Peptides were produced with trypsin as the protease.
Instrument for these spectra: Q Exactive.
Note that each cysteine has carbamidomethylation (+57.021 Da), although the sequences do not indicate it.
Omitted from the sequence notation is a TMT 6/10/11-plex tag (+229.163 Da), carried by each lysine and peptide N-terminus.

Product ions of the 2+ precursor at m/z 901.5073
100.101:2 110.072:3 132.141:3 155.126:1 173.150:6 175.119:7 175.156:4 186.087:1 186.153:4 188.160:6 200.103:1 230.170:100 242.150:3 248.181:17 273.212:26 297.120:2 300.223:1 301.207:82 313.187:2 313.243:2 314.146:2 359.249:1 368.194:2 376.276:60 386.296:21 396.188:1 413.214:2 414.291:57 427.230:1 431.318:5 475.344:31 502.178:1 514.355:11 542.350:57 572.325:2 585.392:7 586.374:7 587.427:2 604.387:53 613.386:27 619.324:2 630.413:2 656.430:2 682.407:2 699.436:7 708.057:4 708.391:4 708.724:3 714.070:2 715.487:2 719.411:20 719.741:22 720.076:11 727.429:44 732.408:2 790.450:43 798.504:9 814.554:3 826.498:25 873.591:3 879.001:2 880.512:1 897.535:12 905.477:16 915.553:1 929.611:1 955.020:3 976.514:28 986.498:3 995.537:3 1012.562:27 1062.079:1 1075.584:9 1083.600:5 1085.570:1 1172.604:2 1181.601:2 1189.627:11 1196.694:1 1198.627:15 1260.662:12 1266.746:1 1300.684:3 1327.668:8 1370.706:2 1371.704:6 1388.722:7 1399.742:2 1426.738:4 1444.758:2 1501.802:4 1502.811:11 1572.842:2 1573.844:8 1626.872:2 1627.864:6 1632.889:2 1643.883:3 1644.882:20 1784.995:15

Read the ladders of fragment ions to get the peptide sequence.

Precursor m/z = 901.5073, charge = 2+, neutral mass = 1801.000 Da.

Stepping through the y ions from the C-terminus, beginning from water plus a proton (19.018):
y1 376.276: +357.258 = K(+229.16)
y2 475.344: +99.068 = V
y3 604.387: +129.043 = E
y4 719.411: +115.024 = D
y5 790.450: +71.039 = A
y6 905.477: +115.027 = D
y7 976.514: +71.037 = A
y8 1075.584: +99.070 = V
y9 1189.627: +114.043 = N
y10 1260.662: +71.035 = A
y11 1388.722: +128.060 = Q
y12 1501.802: +113.080 = L/I
Between the last y ion and the whole peptide (MH+): 300.21 = A with the terminal +229.16

b ladder from the N-terminus, baseline proton = 1.007:
b1 301.207: +300.200 = A with the terminal +229.16
b2 414.291: +113.084 = L/I
b3 542.350: +128.059 = Q
b4 613.386: +71.036 = A
b5 727.429: +114.043 = N
b6 826.498: +99.069 = V
b7 897.535: +71.037 = A
b8 1012.562: +115.027 = D
b9 1083.600: +71.038 = A
b10 1198.627: +115.027 = D
b11 1327.668: +129.041 = E
b12 1426.738: +99.070 = V
Last b -> MH+ - H2O (whole peptide): 357.26 = K(+229.16)

Match: AIQANVADADEVK, calculated mass 1800.999 Da. Note that the steps do not separate L from I.

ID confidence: very high
Annotated peaks:
186.087: int AN
200.103: int QA
230.170: intact tag
242.150: int IQ
273.212: a1
301.207: b1
313.187: int IQA
314.146: int QAN
359.249: y1-NH3
376.276: y1
386.296: a2
413.214: int QANV
414.291: b2
427.230: int IQAN
475.344: y2
514.355: a3
542.350: b3
585.392: a4
586.374: y3-H2O
604.387: y3
613.386: b4
699.436: a5
719.411: y4
727.429: b5
790.450: y5
798.504: a6
826.498: b6
880.512: b7-NH3
897.535: b7
905.477: y6
976.514: y7
995.537: b8-NH3
1012.562: b8
1075.584: y8
1083.600: b9
1172.604: y9-NH3
1181.601: b10-NH3
1189.627: y9
1198.627: b10
1260.662: y10
1327.668: b11
1370.706: y11-H2O
1371.704: y11-NH3
1388.722: y11
1426.738: b12
1501.802: y12